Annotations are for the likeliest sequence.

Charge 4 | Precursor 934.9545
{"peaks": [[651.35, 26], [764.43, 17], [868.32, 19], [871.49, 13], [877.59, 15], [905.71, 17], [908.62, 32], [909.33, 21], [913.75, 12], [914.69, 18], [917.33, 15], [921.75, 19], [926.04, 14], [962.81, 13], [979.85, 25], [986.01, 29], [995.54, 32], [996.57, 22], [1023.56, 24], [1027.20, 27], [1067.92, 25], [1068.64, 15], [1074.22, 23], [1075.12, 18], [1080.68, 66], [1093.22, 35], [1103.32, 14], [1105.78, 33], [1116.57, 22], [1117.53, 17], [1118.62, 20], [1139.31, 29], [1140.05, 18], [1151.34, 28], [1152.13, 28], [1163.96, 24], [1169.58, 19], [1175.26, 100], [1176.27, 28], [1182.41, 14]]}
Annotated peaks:
- y5, 651.35
- y6 +L, 764.43
- y9 +GSS, 995.54
- y29+++, 1080.68
- y31+++ +TL, 1152.13
- b31+++, 1105.78
- b21++ or y20++, 1116.57
- y9 isotope, 996.57
Rank 1: VLATLC[Carbamidomethyl]GQ[Deamidated]ESTDTERAPGKDTFYSLGSSLDITFR
Match probability: 35%
Other candidates: VLATLC[Carbamidomethyl]GQESTDTER[Deamidated]APGKDTFYSLGSSLDITFR (10%); VLATLC[Carbamidomethyl]GQESTDTERAPGKDTFYSLGSSLDITFR picked at isotope +1 (5%)

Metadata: The analysed material came from Homo sapiens. The sample: method: Orbitrap Fusion Lumos, trypsin digest, CID. Proteolysis was carried out with trypsin. For these spectra the fragmentation method was CID. Fragments were measured at unit resolution, so match them within 0.5 m/z.